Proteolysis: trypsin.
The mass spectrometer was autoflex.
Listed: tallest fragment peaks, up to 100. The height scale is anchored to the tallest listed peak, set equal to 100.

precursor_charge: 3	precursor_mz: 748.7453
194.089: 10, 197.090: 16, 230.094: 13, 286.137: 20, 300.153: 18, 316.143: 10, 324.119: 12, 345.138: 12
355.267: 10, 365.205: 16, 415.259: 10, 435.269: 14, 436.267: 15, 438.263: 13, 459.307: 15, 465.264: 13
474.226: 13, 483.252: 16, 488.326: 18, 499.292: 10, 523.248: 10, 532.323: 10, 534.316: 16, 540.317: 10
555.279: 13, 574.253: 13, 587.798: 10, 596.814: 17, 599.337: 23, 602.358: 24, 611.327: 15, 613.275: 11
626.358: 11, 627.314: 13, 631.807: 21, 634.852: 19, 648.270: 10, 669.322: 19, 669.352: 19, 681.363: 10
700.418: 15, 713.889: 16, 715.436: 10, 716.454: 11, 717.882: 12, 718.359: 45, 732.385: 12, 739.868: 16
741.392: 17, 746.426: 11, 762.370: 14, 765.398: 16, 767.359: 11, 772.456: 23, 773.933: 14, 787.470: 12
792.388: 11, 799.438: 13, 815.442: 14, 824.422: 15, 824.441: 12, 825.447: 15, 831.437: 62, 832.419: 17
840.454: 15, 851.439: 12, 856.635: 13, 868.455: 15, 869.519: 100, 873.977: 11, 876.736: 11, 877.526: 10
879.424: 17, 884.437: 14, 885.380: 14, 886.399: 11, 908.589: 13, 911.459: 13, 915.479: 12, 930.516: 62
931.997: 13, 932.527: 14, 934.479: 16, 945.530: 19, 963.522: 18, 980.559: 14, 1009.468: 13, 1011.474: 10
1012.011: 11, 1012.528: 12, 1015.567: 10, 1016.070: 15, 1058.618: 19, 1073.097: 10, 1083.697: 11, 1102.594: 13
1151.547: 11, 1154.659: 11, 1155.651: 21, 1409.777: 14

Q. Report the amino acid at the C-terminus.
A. It is arginine (R).

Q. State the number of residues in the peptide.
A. 22 residues in total.

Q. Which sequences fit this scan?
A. VDAVLVTHPGADSLPGLNSLLR
Certainty: 99%

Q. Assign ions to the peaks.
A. y8 (869.519); y18 2+ (930.516); y5 (602.358); y7 (772.456); b3 (286.137); y4 (488.326); b2-H2O (197.090); b16 2+ (765.398); y20 2+ iso1 (1016.070); y14 (1409.777); b9 (932.527); y15 2+ (773.933); y16-H2O 2+ (815.442); y8 2+ (435.269); y16 2+ (824.441); y17 2+ (873.977); y21 2+ (1073.097); y6 (715.436); y20 2+ (1015.567)

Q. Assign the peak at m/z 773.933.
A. m/z 773.933 is y15 2+: the last 15 residues (HPGADSLPGLNSLLR), charge 2+.

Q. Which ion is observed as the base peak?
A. The peak at m/z 869.519 is assigned to y8, which represents the last 8 residues (PGLNSLLR), charge 1+.

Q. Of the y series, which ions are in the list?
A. y4, y5, y6, y7, y8, y14, y15, y16, y17, y18, y20 and y21.